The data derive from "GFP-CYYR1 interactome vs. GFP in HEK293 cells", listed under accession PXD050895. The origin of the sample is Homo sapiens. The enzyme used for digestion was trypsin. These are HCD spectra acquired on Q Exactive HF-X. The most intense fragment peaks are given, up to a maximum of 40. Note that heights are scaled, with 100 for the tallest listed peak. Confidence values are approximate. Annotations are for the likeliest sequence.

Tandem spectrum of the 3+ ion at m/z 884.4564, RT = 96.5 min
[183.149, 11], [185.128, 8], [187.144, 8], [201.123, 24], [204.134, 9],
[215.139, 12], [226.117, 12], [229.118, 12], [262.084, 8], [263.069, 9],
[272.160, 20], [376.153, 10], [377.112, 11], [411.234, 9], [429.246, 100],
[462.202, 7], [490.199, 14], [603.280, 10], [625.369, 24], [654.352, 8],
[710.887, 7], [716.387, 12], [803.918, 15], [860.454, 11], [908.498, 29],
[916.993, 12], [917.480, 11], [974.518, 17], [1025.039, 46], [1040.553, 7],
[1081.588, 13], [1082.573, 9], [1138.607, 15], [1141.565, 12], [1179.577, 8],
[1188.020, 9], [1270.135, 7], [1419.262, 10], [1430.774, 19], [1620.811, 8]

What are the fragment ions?
ion	m/z
int(LT-CO)	187.14
a2	201.12
y2	204.13
int(LT)	215.14
int(PQ)	226.12
b2	229.12
int(M(ox)N)	262.08
int(DM(ox))	263.07
b3	376.15
int(DM(ox)N)	377.11
y4-H2O	411.23
y4	429.25
a4	462.20
b4	490.20
b5	603.28
y6	625.37
y11++	654.35
y12++	710.89
y14++	803.92
y15++	860.45
y8	908.50
y16++	916.99
y17++	974.52
y18++	1025.04
y19++	1081.59
y20++	1138.61

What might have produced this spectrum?
IDM(ox)NLTDLLGELQRDPWPVPQGK, 99%

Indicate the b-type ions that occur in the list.
b2, b3, b4 and b5.